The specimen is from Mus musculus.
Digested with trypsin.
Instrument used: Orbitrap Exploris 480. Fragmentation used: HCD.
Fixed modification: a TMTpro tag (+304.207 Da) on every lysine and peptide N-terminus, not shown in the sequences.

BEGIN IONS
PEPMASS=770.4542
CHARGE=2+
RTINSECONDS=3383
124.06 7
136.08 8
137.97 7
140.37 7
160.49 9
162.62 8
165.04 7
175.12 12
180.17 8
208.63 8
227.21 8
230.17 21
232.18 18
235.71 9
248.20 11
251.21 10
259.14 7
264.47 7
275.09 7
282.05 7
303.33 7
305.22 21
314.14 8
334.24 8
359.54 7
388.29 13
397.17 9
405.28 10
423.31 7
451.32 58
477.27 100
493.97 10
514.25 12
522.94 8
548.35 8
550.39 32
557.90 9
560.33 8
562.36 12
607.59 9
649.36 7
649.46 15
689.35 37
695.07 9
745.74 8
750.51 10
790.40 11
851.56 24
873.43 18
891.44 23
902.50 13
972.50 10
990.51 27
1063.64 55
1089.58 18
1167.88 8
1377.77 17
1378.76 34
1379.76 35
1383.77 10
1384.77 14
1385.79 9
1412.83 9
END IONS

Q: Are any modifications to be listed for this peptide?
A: None to report.

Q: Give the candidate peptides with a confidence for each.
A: GDPDTTVVK, 99%

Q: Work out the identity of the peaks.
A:
305.22: intact tag
314.14: int PDT
334.24: a1
451.32: y1
477.27: b2
514.25: int PDTTV
550.39: y2
649.46: y3
689.35: b4
750.51: y4
790.40: b5
851.56: y5
873.43: b6-H2O
891.44: b6
972.50: b7-H2O
990.51: b7
1063.64: y7
1089.58: b8

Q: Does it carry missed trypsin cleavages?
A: Missed cleavages: none.

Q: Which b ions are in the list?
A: b2, b4, b5, b6, b7 and b8.

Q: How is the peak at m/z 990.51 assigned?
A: The m/z 990.51 peak is b7, meaning the first 7 residues (GDPDTTV), charge 1+.

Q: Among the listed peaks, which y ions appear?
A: y1, y2, y3, y4, y5 and y7.